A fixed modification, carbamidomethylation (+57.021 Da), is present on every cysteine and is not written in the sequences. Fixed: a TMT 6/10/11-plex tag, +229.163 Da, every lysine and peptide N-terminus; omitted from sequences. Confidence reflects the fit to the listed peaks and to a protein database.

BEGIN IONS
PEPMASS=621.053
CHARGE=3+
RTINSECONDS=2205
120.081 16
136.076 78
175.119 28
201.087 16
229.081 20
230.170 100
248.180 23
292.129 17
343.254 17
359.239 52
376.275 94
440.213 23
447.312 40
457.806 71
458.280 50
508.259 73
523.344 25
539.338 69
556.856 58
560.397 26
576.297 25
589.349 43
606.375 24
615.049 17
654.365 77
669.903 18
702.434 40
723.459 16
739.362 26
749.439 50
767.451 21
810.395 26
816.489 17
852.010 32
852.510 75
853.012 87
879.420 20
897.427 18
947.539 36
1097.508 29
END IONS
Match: LDVKPTPEFK
Posterior probability: 0.99
Chemical formula: C79[13C]12H148N15[15N]3O22
Explained intensity: 42%
Bonds covered: 6 of 9
Annotated peaks: 230.170 [cleaved tag], 376.275 [y1], 457.806 [b4++], 539.338 [b3-H2O], 556.856 [b6++], 458.280 [b2], 749.439 [y4], 702.434 [y8++], 947.539 [y6], 523.344 [y2], 669.903 [b8++], 343.254 [b1], 615.049 [precursor-H2O+++], 120.081 [immonium F]

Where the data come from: The sample originates from Oceanidesulfovibrio marinus. Cells lysed by sonication in 8 M urea; reduced, alkylated, trypsin digested; TMT labelled, pooled; high-pH reverse-phase fractionation; nanoLC-MS/MS on Q Exactive Plus, NSI positive mode, data-dependent acquisition. The sample: run type: fraction series; strain: CS1; material: cells. Proteolysis was carried out with trypsin. The mass spectrometer used was Q Exactive Plus, with HCD as the fragmentation method.